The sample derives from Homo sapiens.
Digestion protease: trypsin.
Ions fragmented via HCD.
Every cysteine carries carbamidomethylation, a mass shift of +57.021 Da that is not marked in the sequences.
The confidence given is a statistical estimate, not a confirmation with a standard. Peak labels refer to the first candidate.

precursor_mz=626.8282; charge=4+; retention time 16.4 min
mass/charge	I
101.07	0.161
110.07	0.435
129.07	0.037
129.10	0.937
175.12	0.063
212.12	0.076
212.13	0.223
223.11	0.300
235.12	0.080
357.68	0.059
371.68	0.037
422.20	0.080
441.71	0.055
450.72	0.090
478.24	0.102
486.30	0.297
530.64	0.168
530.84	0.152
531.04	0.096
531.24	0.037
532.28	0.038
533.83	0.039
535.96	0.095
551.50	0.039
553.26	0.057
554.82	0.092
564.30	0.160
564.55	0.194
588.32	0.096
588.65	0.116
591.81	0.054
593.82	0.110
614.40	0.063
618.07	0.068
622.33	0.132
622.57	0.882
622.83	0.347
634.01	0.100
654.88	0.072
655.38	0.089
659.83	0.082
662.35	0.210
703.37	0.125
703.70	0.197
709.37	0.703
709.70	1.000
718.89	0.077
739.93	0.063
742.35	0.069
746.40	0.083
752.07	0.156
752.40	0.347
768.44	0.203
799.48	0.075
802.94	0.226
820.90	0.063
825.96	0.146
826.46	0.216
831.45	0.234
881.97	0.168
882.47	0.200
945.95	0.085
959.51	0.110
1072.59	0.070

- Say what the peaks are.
  y1	175.12
y4	486.30
y5	614.40
y7	799.48
y8	959.51
y9	1072.59
y10^2+	593.82
y11^2+	662.35
y12^2+	718.89
y14^2+	802.94
y15^2+	831.45
y16^2+	881.97
y16^3+	588.32
y17^3+	634.01
y19^3+	709.37
y19^4+	532.28
y20^3+	752.07
y20^4+	564.30
b6	742.35
b6^2+	371.68
b7^2+	422.20
b8^2+	450.72
b12^2+	659.83
b13^3+	478.24
b17^2+	945.95
b8-H2O^2+	441.71
a2	223.11
precursor-H2O^4+	622.33
precursor-NH3^4+	622.57
immonium Q	101.07
immonium H	110.07
y20^4+ isotope	564.55
y16^3+ isotope	588.65
precursor-NH3^4+ isotope	622.83
y19^3+ isotope	709.70
y20^3+ isotope	752.40
y16^2+ isotope	882.47

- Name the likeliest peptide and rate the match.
  SYKPEHTGPALHNLCGQKPTIR
Certainty: 0.99